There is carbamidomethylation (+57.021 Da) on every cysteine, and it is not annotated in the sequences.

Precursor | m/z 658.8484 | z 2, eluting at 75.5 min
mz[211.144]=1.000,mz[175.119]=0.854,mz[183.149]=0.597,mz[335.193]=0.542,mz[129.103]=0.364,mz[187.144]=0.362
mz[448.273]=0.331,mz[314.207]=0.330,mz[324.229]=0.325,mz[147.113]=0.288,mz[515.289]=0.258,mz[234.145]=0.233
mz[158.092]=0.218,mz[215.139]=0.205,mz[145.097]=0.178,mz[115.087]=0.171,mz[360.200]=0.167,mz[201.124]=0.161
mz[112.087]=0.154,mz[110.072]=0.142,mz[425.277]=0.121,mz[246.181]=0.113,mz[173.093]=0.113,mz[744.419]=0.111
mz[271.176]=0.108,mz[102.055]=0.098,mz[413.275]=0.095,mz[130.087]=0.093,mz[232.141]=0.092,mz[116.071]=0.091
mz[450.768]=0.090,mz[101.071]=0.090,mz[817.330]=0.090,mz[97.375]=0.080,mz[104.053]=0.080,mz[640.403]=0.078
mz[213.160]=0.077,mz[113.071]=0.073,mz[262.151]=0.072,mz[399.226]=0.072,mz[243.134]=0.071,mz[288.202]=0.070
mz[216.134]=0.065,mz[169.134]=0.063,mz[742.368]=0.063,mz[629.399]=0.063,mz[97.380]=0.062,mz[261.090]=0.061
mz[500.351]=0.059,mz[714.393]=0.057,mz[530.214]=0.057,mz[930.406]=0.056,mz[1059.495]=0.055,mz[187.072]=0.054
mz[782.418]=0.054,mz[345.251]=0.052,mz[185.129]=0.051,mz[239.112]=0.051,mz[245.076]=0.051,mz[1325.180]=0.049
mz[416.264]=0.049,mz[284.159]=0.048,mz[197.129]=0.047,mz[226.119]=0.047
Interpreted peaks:
* 175.119 = y(1)
* 288.202 = y(2)
* 500.351 = y(4)
* 629.399 = y(5)
* 744.419 = y(6)
* 450.768 = y(7)++
* 515.289 = y(8)++
* 173.093 = b(2)
* 817.330 = b(7)
* 930.406 = b(8)
* 158.092 = y(1)-NH3
* 271.176 = y(2)-NH3
* 145.097 = a(2)
* 102.055 = imm(E)
* 112.087 = imm(R-NH3)
Possible identities: {"TADERDEIVLR": "99%"}
Molecular formula: C54H93N17O21 | Matched intensity: 25% | From protein: IQ motif and ubiquitin-like domain-containing protein (CHLRE_12g502000v5, A0A2K3D359) | Location: 395-405 | Taxon: Chlamydomonas reinhardtii | Precursor neutral mass: 1315.682 Da | Termini: one end was not made by the enzyme

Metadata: The specimen is from Chlamydomonas reinhardtii. Recorded for this sample: strain: M32; genotype: wild type; material: isolated cilia. Digestion: trypsin. Spectra were acquired by HCD fragmentation; the instrument was Q Exactive HF.